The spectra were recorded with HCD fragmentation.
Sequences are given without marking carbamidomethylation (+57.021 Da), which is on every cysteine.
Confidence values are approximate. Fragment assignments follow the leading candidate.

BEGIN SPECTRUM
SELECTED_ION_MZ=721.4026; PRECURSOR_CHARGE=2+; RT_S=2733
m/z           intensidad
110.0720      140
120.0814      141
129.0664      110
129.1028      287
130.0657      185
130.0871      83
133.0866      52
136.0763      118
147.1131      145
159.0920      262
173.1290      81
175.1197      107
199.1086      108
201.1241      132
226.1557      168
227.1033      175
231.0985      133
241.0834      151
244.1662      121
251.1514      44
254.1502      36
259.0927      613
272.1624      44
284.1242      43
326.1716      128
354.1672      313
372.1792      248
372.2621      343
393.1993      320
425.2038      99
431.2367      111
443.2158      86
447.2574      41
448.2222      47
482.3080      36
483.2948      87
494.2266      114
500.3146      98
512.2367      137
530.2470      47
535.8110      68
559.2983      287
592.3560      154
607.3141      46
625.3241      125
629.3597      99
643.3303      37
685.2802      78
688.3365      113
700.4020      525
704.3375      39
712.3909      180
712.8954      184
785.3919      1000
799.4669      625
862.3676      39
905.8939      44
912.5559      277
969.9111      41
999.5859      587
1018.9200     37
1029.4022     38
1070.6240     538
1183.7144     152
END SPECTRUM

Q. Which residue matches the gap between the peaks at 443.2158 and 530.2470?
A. Subtraction gives 87.0312, which matches the residue mass of serine (S) (87.0320).

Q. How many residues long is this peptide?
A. Peptide length = 13 residues.

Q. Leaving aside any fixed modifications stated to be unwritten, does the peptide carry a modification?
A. No reportable modification.

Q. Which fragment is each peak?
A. 799.4669 (y7), 259.0927 (b2), 999.5859 (y9), 1070.6240 (y10), 700.4020 (y6), 372.2621 (y3), 354.1672 (b3-H2O), 129.1028 (y1-H2O), 912.5559 (y8), 372.1792 (b3), 712.8954 (precursor-NH3²⁺), 712.3909 (precursor-H2O²⁺), 226.1557 (int. PK), 592.3560 (y11²⁺), 1183.7144 (y11), 241.0834 (b2-H2O), 147.1131 (y1), 512.2367 (b5-H2O), 231.0985 (a2), 201.1241 (int. SL), 625.3241 (b6-H2O), 425.2038 (b4-H2O), 629.3597 (y5), 500.3146 (y4), 483.2948 (y4-NH3), 443.2158 (b4), 130.0871 (y1-NH3), 173.1290 (int. SL-CO), 535.8110 (y10²⁺), 530.2470 (b5), 272.1624 (int. IAS), 643.3303 (b6), 482.3080 (y4-H2O), 254.1502 (int. IAS-H2O)

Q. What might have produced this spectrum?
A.
#1 EEIASLVAEQPKK (98%)

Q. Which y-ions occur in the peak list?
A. y1, y3, y4, y5, y6, y7, y8, y9, y10 and y11.